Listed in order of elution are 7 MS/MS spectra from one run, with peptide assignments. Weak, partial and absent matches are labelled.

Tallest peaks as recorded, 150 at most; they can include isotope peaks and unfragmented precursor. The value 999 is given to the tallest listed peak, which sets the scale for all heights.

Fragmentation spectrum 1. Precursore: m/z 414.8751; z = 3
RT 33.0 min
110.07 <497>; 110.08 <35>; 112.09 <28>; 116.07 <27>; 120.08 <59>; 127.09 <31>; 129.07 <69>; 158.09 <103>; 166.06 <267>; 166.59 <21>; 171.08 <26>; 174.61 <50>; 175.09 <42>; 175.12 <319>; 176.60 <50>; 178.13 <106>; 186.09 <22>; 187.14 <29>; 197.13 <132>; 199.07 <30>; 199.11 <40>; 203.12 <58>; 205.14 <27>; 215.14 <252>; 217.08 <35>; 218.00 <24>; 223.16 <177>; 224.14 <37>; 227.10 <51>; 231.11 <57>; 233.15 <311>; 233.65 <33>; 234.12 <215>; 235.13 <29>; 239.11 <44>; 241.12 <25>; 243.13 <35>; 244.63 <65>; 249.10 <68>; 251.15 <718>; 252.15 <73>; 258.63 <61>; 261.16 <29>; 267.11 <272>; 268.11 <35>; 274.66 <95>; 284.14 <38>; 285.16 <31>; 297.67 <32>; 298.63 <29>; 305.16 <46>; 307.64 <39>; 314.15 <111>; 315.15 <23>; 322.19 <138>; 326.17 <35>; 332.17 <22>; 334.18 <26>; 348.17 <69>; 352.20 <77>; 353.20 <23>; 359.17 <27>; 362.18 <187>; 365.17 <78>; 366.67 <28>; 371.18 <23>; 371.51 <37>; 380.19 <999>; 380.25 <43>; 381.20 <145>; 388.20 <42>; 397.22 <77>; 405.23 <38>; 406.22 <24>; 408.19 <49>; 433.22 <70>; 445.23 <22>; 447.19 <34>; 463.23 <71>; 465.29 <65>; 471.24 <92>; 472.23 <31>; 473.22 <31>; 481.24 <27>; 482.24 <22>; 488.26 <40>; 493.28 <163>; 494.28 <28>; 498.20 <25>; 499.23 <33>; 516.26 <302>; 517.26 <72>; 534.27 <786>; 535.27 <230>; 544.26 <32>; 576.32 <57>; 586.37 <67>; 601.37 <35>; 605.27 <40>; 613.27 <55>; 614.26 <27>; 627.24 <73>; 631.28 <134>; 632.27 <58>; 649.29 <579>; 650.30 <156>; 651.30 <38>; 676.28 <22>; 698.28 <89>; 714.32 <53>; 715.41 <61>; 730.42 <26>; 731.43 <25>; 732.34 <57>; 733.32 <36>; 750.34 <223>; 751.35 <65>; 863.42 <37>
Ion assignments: {"175.12": "y1 +R", "322.19": "y2 +F", "649.29": "y5 +N(-17.03)ET", "750.34": "y6 +T", "863.42": "y7 +I", "251.15": "b2 +LH", "380.19": "b3 +E", "493.28": "b4 +I", "297.67": "b5^2 +T", "158.09": "y1-NH3", "305.16": "y2-NH3", "405.23": "y3-H2O", "203.12": "y3-H2O^2", "534.27": "y4-H2O", "631.28": "y5-H2O", "632.27": "y5-NH3", "732.34": "y6-H2O", "366.67": "y6-H2O^2", "362.18": "b3-H2O", "576.32": "b5-H2O", "223.16": "a2", "352.20": "a3", "171.08": "internal-TN(-17.03)-CO", "187.14": "internal-IT-CO", "197.13": "internal-IT-H2O", "199.07": "internal-TN(-17.03)", "215.14": "internal-IT", "239.11": "internal-HE-CO", "243.13": "internal-EI", "249.10": "internal-HE-H2O", "267.11": "internal-HE", "481.24": "internal-HEIT", "110.07": "H immonium", "112.09": "R-NH3 immonium", "120.08": "F immonium", "252.15": "b2 isotope", "268.11": "internal-HE isotope", "353.20": "a3 isotope", "381.20": "b3 isotope", "535.27": "y4-H2O isotope", "650.30": "y5 isotope", "651.30": "y5 2nd isotope", "751.35": "y6 isotope"}
ID: LHEITN(-17.03)ETFR
Probability correct: 0.75
Other candidates: something else, probability 0.25

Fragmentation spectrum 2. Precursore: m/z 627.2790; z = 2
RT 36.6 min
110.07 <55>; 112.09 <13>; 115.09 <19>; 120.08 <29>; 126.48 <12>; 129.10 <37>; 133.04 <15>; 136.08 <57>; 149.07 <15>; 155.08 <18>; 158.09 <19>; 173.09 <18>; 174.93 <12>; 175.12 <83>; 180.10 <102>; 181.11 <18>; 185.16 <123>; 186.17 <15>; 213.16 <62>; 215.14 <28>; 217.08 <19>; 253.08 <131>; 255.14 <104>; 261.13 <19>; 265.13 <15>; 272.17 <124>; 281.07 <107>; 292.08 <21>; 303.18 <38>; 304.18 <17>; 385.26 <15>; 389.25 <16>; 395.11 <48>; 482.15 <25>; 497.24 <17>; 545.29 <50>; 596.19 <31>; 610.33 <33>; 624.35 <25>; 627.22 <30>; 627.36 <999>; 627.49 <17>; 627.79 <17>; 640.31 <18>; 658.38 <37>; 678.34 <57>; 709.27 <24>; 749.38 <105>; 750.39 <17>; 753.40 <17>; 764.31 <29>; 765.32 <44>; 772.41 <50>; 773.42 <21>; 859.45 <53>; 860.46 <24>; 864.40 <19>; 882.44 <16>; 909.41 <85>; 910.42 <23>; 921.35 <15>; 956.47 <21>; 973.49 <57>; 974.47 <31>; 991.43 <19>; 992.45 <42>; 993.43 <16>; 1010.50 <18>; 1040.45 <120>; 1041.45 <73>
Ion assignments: {"175.12": "y1 +R", "272.17": "y2 +P", "385.26": "y3 +I", "545.29": "y4 +C(+57.02)", "658.38": "y5 +I", "772.41": "y6 +N", "859.45": "y7 +S", "973.49": "y8 +N", "281.07": "b2 +C(+39.99)H", "395.11": "b3 +N", "482.15": "b4 +S", "596.19": "b5 +N", "709.27": "b6 +I", "158.09": "y1-NH3", "255.14": "y2-NH3", "956.47": "y8-NH3", "253.08": "a2", "110.07": "H immonium", "112.09": "R-NH3 immonium", "133.04": "C(cam) immonium", "773.42": "y6 isotope"}
ID: C(+39.99)HNSNIC(+57.02)IPR
Probability correct: 0.75
Other candidates: something else, probability 0.25

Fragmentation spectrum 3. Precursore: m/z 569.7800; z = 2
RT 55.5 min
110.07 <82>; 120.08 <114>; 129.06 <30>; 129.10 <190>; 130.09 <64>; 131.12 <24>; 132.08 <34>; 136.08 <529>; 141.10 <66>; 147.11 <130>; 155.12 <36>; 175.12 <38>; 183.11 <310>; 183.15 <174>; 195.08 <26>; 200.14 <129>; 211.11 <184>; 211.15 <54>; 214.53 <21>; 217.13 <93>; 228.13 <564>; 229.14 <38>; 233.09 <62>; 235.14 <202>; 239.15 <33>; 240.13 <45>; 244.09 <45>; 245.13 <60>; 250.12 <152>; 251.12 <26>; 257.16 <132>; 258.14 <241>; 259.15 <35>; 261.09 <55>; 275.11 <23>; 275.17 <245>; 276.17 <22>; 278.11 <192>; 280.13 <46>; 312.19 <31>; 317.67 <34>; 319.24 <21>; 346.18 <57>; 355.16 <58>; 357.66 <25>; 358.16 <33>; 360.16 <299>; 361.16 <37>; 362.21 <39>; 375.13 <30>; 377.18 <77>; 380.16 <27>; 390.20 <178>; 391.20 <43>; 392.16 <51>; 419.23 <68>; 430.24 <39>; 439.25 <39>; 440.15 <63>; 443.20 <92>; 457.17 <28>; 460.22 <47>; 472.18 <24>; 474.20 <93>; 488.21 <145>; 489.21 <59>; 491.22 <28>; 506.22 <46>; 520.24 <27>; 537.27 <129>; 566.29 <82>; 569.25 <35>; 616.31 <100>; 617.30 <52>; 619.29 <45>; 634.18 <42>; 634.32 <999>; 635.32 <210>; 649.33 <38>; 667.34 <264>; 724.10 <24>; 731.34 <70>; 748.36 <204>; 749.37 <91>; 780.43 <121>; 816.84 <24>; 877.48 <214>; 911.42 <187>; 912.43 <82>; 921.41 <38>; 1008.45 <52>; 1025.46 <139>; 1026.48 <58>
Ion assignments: {"147.11": "y1 +K", "275.17": "y2 +Q", "390.20": "y3 +D", "537.27": "y4 +F", "634.32": "y5 +P", "317.67": "y5^2", "748.36": "y6 +N", "911.42": "y7 +Y", "228.13": "b2 +IN", "391.20": "b3 +Y", "129.10": "y1-H2O", "130.09": "y1-NH3", "257.16": "y2-H2O", "258.14": "y2-NH3", "520.24": "y4-NH3", "616.31": "y5-H2O", "617.30": "y5-NH3", "1008.45": "y8-NH3", "211.11": "b2-NH3", "488.21": "b4-NH3", "200.14": "a2", "217.13": "internal-PF-CO", "244.09": "internal-DQ", "245.13": "internal-PF", "250.12": "internal-NY-CO", "278.11": "internal-NY", "360.16": "internal-PFD", "392.16": "internal-NYN", "474.20": "internal-NPFD", "489.21": "internal-NYNP", "120.08": "F immonium", "136.08": "Y immonium", "229.14": "b2 isotope", "251.12": "internal-NY-CO isotope", "259.15": "y2-NH3 isotope", "361.16": "internal-PFD isotope", "635.32": "y5 isotope", "749.37": "y6 isotope", "912.43": "y7 isotope"}
ID: INYNPFDQK
Probability correct: 0.99
Mods: none
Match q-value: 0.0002

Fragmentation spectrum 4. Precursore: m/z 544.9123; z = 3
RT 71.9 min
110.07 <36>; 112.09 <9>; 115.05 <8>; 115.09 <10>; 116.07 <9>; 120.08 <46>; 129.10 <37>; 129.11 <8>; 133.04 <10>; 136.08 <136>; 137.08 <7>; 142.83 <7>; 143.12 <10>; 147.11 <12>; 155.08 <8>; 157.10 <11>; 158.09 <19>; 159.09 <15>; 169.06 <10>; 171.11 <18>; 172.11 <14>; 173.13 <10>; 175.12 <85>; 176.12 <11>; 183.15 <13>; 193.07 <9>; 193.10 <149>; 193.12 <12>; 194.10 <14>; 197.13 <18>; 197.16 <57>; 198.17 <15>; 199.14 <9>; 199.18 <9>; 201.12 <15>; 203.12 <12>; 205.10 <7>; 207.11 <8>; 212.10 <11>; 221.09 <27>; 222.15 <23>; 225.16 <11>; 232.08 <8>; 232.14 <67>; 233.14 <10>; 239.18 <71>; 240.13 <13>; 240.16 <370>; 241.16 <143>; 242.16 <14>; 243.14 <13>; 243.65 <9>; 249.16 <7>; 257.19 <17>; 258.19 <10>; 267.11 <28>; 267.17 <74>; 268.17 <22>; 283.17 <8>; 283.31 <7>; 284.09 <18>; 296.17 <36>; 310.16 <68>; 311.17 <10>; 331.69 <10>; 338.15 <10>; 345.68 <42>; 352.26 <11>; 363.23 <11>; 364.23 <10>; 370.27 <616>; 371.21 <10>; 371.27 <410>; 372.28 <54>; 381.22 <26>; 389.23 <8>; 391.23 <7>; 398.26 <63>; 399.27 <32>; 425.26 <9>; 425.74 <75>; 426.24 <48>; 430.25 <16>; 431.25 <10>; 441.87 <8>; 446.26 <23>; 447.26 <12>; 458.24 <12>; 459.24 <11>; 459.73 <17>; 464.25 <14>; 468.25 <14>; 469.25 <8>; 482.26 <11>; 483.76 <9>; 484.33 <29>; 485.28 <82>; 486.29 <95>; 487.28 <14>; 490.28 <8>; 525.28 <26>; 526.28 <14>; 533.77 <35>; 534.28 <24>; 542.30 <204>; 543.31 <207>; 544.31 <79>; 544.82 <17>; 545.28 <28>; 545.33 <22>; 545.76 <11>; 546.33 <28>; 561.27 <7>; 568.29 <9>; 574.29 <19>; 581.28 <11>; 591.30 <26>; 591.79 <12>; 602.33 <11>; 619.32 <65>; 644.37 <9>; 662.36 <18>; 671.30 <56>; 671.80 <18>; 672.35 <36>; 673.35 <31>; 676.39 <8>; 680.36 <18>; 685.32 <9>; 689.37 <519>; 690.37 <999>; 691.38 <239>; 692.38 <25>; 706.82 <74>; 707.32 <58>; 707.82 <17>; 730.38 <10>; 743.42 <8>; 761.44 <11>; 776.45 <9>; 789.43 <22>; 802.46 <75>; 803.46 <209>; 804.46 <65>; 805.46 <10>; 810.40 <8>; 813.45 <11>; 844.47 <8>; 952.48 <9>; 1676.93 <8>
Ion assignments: {"175.12": "y1 +R", "581.28": "y4 +GWY", "425.74": "y6^2 +LR", "533.77": "y8^2 +TD", "671.30": "y10^2 +C(+57.02)D", "706.82": "y11^2 +A", "221.09": "b2 +GY", "158.09": "y1-NH3", "193.10": "a2", "112.09": "R-NH3 immonium", "129.11": "R immonium", "133.04": "C(cam) immonium", "136.08": "Y immonium", "159.09": "W immonium", "137.08": "Y immonium isotope", "176.12": "y1 isotope", "194.10": "a2 isotope", "426.24": "y6^2 isotope", "534.28": "y8^2 isotope", "671.80": "y10^2 isotope", "707.32": "y11^2 isotope", "707.82": "y11^2 2nd isotope"}
ID: GYAC(+57.02)DTDLRGWYR
Probability correct: 0.85
Other candidates: something else, probability 0.15
Mods: carbamidomethylation on C4
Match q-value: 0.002

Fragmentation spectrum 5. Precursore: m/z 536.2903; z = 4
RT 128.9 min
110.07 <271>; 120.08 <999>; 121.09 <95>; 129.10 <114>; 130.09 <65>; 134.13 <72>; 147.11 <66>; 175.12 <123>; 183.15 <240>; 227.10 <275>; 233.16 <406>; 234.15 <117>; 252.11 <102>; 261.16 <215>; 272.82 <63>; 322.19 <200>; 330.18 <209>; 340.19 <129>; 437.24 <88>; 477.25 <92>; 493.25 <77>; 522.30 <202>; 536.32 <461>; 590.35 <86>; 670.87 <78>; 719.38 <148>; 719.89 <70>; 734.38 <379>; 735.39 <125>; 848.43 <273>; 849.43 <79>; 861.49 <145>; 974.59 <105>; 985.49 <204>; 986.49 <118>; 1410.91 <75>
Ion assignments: {"175.12": "y1 +R", "522.30": "y4 +FTV", "734.38": "y6 +PN(+0.98)", "848.43": "y7 +N", "985.49": "y8 +H", "493.25": "y8^2", "719.38": "y12^2", "261.16": "b2 +FI", "477.25": "b4-H2O", "233.16": "a2", "227.10": "internal-PE", "252.11": "internal-HN", "340.19": "internal-PEI", "437.24": "internal-LPPE", "110.07": "H immonium", "120.08": "F immonium", "121.09": "F immonium isotope", "719.89": "y12^2 isotope", "735.39": "y6 isotope", "849.43": "y7 isotope", "986.49": "y8 isotope"}
ID: FIFSLPPEIIHNPN(+0.98)FTVR
Probability correct: 0.85
Other candidates: something else, probability 0.15
Mods: deamidation on N14
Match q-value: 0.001

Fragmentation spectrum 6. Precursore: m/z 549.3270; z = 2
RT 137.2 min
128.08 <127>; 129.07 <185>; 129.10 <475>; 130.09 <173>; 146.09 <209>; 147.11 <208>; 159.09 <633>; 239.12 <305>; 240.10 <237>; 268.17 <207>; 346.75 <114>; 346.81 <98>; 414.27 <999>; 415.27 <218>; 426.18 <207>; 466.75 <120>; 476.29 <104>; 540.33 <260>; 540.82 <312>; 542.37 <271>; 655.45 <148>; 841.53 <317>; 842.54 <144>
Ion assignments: {"147.11": "y1 +K", "414.27": "y4 +PGL", "542.37": "y5 +K", "655.45": "y6 +L", "841.53": "y7 +W", "129.10": "y1-H2O", "130.09": "y1-NH3", "239.12": "b2-H2O", "240.10": "b2-NH3", "426.18": "b3-NH3", "540.33": "precursor-H2O^2", "268.17": "internal-PGL", "159.09": "W immonium", "415.27": "y4 isotope", "540.82": "precursor-H2O^2 isotope"}
ID: QQWLKPGLK
Probability correct: 0.99
Mods: none
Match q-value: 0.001

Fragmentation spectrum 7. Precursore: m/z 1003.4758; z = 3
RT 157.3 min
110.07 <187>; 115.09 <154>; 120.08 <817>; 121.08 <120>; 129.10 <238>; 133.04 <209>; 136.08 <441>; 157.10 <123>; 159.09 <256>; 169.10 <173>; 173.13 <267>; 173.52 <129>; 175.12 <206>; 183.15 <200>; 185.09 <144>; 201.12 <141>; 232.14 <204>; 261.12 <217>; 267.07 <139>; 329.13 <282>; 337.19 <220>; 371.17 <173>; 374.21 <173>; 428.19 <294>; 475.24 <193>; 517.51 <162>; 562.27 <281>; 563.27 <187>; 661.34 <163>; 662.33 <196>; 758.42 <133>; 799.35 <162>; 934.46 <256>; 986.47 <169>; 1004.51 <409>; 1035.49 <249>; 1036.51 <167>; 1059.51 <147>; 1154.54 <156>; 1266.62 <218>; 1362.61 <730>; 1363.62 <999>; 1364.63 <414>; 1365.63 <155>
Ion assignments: {"175.12": "y1 +R", "232.14": "y2 +G", "475.24": "y4 +GW", "562.27": "y5 +S", "661.34": "y6 +V", "934.46": "y8 +C(+57.02)I", "1035.49": "y9 +T", "1362.61": "y12 +PN(+0.98)D", "201.12": "b2 +SI", "173.13": "a2", "157.10": "internal-SP-CO", "169.10": "internal-PA", "185.09": "internal-SP", "261.12": "internal-PY", "329.13": "internal-PAC(+57.02)", "371.17": "internal-PWS", "374.21": "internal-PYL", "428.19": "internal-PAC(+57.02)V", "120.08": "F immonium", "133.04": "C(cam) immonium", "136.08": "Y immonium", "159.09": "W immonium", "121.08": "F immonium isotope"}
ID: SIPAC(+57.02)VPWSPYLFQPN(+0.98)DTC(+57.02)IVSGWGR
Probability correct: 0.90
Mods: carbamidomethylation on C5, deamidation on N16 and carbamidomethylation on C19

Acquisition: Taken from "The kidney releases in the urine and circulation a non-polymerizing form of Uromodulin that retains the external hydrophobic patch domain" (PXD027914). The specimen is from Homo sapiens. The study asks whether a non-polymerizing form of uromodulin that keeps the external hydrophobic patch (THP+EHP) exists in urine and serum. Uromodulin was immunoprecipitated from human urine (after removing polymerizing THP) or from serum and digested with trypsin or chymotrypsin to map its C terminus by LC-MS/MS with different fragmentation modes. The sample: material: urine; method: Orbitrap Exploris 480, FAIMS 3 compensation voltages, 180 min gradient. The enzyme used for digestion was trypsin. The spectra were recorded with HCD fragmentation.